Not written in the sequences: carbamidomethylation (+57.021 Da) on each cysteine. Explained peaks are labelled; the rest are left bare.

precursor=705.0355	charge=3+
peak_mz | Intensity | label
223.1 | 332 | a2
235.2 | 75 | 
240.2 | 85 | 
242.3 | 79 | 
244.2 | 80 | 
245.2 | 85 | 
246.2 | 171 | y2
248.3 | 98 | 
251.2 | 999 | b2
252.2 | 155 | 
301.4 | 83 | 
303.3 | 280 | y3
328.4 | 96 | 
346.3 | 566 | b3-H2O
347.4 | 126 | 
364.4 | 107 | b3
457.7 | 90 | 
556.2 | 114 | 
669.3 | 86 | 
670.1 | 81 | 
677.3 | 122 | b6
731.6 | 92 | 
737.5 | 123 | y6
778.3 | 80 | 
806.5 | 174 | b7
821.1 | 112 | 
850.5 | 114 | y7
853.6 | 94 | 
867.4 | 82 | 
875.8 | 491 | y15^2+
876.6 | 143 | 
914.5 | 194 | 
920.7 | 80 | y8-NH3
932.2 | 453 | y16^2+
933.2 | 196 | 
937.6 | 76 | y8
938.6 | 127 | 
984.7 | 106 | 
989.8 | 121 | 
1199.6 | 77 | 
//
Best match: HLLPSEELQESLYRDGVK
Est. probability: 99%
Other contenders: -
Modifications: none
Formula: C93H149N25O31
Calculated mass: 2112.0851 Da
Precursor error: -0.2 ppm
Explained intensity: 60%
Cleavages seen: 9 of 17
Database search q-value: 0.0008
Protein: URB1 ribosome biosis homolog (URB1, A0A8V0Y8Q5)
Protein's organism: Gallus gallus
Neutral mass: 2112.085 Da
Residues the ladder does not order: H1-L2, P4-E6, L8-E10, Y13-D15, V17-K18

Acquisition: Sample origin: Gallus gallus. Protease: trypsin. MS used: LTQ Orbitrap Velos. Low-resolution MS/MS; allow 0.5 m/z on fragment masses.